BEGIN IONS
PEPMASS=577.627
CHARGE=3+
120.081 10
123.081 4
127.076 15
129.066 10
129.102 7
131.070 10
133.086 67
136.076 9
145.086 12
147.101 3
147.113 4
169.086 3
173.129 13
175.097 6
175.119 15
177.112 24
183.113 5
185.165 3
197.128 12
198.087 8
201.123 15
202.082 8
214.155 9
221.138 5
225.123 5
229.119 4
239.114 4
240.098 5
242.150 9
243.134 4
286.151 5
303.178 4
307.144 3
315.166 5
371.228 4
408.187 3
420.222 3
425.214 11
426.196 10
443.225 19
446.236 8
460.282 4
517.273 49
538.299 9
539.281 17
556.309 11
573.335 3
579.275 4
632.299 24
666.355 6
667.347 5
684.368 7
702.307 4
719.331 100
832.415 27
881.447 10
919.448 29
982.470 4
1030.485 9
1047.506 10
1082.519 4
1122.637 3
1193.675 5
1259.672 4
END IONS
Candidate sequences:
1. QISNLQQSISDAE(+14.02)QR - 90%
Formula: C70H119N23O28; Bond coverage: 12 of 14; Protein match: Keratin, type II cytoskeletal 1 (KRT1, P04264); Location: 418-432; Taxon: Homo sapiens
Interpreted peaks:
* 173.129 = int. IS-28
* 175.119 = y(1)
* 183.113 = int. IS-18
* 201.123 = int. IS
* 202.082 = int. SN
* 214.155 = a(2)
* 225.123 = b(2)-17
* 242.150 = b(2)
* 286.151 = y(2)-17
* 303.178 = y(2)
* 315.166 = int. ISN
* 425.214 = b(4)-18
* 426.196 = b(4)-17
* 443.225 = b(4)
* 446.236 = y(3)
* 517.273 = y(4)
* 538.299 = b(5)-18
* 539.281 = b(5)-17
* 556.309 = b(5)
* 632.299 = y(5)
* 666.355 = b(6)-18
* 667.347 = b(6)-17
* 684.368 = b(6)
* 702.307 = y(6)-17
* 719.331 = y(6)
* 832.415 = y(7)
* 881.447 = b(8)-18
* 919.448 = y(8)
* 1030.485 = y(9)-17
* 1047.506 = y(9)

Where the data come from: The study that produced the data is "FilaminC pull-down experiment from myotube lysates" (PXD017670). The study covers Homo sapiens and Mus musculus. Pull-down study testing whether FILIP1 and other myotube proteins bind differently to two filamin C (FLNc) fragments. His-tagged FLNc domains 1-3 and domains 18-21 on Ni-NTA beads were used as bait in lysates of differentiated mouse C2 myotubes, with empty beads as control; one gel band per lane was analysed. C2 myotube lysate incubated with Ni-NTA beads carrying His-tagged FLNc d1-3 or d18-21; elution in Laemmli buffer, SDS-PAGE, one band per lane, in-gel tryptic digest; nano-LC (µPAC C18, 1 h gradient) on Q Exactive Plus, HCD. The proteins had been digested by trypsin. Fragment m/z values are singly charged equivalents where a charge could be assigned, and as recorded otherwise.